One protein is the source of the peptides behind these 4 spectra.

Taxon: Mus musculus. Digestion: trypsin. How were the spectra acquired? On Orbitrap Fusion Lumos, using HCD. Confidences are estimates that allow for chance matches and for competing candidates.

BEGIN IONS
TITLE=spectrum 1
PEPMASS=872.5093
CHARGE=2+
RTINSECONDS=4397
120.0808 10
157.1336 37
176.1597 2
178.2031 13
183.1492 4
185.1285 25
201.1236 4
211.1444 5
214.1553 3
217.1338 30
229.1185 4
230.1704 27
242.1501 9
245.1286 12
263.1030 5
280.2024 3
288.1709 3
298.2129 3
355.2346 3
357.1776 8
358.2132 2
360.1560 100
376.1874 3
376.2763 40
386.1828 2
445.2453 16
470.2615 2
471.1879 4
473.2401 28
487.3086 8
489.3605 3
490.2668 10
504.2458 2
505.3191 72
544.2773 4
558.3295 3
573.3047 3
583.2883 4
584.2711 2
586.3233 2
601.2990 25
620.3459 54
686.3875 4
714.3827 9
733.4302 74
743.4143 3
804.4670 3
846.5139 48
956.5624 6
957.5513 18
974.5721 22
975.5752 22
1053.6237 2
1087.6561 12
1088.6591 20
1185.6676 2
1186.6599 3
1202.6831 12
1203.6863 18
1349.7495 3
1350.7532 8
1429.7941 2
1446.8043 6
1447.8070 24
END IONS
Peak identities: y1 (376.2763), y2 (505.3191), y3 (620.3459), y4 (733.4302), y5 (846.5139), y6 (974.5721), y7 (1087.6561), y8 (1202.6831), y9 (1349.7495), y10 (1446.8043), b2 (185.1285), b3 (298.2129), y2-H2O (487.3086), y6-H2O (956.5624), y6-NH3 (957.5513), y8-NH3 (1185.6676), b3-H2O (280.2024), a2 (157.1336), int. LP-CO (183.1492), int. DL-CO (201.1236), int. LP (211.1444), int. LQ-CO (214.1553), int. PF-CO (217.1338), int. DL (229.1185), int. LQ (242.1501), int. PF (245.1286), int. FD (263.1030), int. LQI (355.2346), int. DLQ (357.1776), int. LPF (358.2132), int. PFD (360.1560), int. FDL (376.1874), int. DLQI (470.2615), int. LPFD (473.2401), int. FDLQ (504.2458), int. PFDLQ (601.2990), int. PFDLQI (714.3827), imm F (120.0808), whole tag (230.1704), y6 isotope (975.5752)
Candidate sequences:
- AILPFDLQIIDEK[TMT6plex], near certain, 99%

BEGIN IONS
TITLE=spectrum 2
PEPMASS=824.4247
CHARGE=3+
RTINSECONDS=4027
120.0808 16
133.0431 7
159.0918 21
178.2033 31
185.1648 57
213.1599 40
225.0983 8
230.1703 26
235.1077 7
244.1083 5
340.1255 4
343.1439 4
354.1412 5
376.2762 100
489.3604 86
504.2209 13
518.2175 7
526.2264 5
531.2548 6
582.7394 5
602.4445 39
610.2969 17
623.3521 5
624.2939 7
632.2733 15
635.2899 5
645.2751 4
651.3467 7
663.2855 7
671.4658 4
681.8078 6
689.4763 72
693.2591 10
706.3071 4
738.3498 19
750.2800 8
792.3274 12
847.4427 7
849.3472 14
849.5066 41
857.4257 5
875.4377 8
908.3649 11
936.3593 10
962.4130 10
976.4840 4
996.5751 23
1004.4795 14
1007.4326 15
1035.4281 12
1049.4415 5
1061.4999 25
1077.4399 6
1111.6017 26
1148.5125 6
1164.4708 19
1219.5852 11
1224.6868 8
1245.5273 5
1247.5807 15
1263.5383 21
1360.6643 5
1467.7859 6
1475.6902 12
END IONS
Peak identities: y1 (376.2762), y2 (489.3604), y3 (602.4445), y4 (689.4763), y5 (849.5066), y6 (996.5751), y7 (1111.6017), y8 (1224.6868), y10 (1467.7859), b2 (213.1599), b6 (651.3467), b8 (875.4377), b9 (1004.4795), b10 (1061.4999), b10 2+ (531.2548), b11 (1247.5807), b11 2+ (624.2939), b12 (1360.6643), b13 (1475.6902), b13 2+ (738.3498), y4-H2O (671.4658), b8-H2O (857.4257), a2 (185.1648), a6 (623.3521), a8 (847.4427), a9 (976.4840), a11 (1219.5852), int. HS (225.0983), int. GW (244.1083), int. SDH (340.1255), int. SHE (354.1412), imm F (120.0808), imm C(cam) (133.0431), imm W (159.0918), whole tag (230.1703)
Candidate sequences:
- LVVSDHSHEGWLDFC[Carbamidomethyl]SLIK[TMT6plex], near certain, 99%

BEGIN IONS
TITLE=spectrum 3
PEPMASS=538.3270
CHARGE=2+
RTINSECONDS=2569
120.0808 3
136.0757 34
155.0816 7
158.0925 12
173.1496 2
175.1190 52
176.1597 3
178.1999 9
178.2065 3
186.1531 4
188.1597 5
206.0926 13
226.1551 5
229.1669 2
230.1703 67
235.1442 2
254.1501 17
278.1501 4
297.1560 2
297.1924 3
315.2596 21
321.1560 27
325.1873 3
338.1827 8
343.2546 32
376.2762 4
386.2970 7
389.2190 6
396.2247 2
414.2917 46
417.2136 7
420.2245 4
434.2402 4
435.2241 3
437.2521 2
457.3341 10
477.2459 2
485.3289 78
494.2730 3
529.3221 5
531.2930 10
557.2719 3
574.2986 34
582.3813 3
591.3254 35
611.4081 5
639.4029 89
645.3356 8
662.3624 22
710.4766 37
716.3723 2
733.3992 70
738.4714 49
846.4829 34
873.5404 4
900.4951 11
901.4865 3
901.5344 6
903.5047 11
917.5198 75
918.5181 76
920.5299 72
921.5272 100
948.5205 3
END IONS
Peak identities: y1 (175.1190), y2 (338.1827), y3 (437.2521), y4 (494.2730), y5 (591.3254), y6 (662.3624), y7 (733.3992), b1 (343.2546), b2 (414.2917), b3 (485.3289), b4 (582.3813), b5 (639.4029), b6 (738.4714), b7 (901.5344), y1-NH3 (158.0925), y2-NH3 (321.1560), y3-NH3 (420.2245), y4-NH3 (477.2459), y5-NH3 (574.2986), y6-NH3 (645.3356), y7-NH3 (716.3723), a1 (315.2596), a2 (386.2970), a3 (457.3341), a5 (611.4081), a6 (710.4766), a7 (873.5404), p-H2O 2+ (529.3221), int. PG (155.0816), int. PGV (254.1501), int. AAPG (297.1560), int. APGV (325.1873), int. PGVY (417.2136), imm Y (136.0757), whole tag (230.1703)
Candidate sequences:
- [TMT6plex]-LAAPGVYR, near certain, 99%

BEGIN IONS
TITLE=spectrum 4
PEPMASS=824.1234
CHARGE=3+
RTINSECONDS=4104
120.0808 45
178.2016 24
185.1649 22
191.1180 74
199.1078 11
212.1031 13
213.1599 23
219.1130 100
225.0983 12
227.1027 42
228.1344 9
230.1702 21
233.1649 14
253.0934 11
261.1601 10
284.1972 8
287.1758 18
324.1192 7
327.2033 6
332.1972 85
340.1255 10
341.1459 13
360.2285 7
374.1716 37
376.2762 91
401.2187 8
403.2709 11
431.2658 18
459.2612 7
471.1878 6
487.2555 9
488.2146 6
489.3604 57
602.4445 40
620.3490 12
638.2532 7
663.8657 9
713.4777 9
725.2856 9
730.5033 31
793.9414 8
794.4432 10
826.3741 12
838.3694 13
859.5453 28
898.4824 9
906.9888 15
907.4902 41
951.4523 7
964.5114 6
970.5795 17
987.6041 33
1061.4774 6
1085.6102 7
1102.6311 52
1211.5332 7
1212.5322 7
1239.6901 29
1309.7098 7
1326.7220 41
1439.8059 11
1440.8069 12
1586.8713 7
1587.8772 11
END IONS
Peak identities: y1 (376.2762), y2 (489.3604), y3 (602.4445), y4 (730.5033), y5 (859.5453), y6 (987.6041), y7 (1102.6311), y8 (1239.6901), y8 2+ (620.3490), y9 (1326.7220), y9 2+ (663.8657), y10 (1439.8059), y11 (1586.8713), y11 2+ (793.9414), y13 2+ (906.9888), b2 (219.1130), b3 (332.1972), b4 (431.2658), y4-NH3 (713.4777), y6-NH3 (970.5795), y7-NH3 (1085.6102), y13-NH3 2+ (898.4824), a2 (191.1180), a4 (403.2709), int. IV-CO (185.1649), int. PE-CO (199.1078), int. NP (212.1031), int. IV (213.1599), int. SH (225.0983), int. PE (227.1027), int. LN (228.1344), int. FI-CO (233.1649), int. HD (253.0934), int. FI (261.1601), int. VLN (327.2033), int. SHD (340.1255), int. NPE (341.1459), int. FIV (360.2285), int. PEF (374.1716), int. PEFL (487.2555), int. NPEF (488.2146), imm F (120.0808), whole tag (230.1702), y11 2+ isotope (794.4432), y10 isotope (1440.8069), y11 isotope (1587.8772)
Candidate sequences:
- AFIVLNPEFLSHDQEQLIK[TMT6plex], near certain, 99%

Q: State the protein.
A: Acyl-coenzyme A synthetase ACSM1, mitochondrial (Acsm1, Q91VA0).

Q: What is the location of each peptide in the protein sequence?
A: LVVSDHSHEGWLDFCSLIK (182-200), LAAPGVYR (311-318), AILPFDLQIIDEK (388-400), AFIVLNPEFLSHDQEQLIK (509-527).

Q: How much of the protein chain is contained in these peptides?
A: Sequence coverage: 59/573 residues, 10%.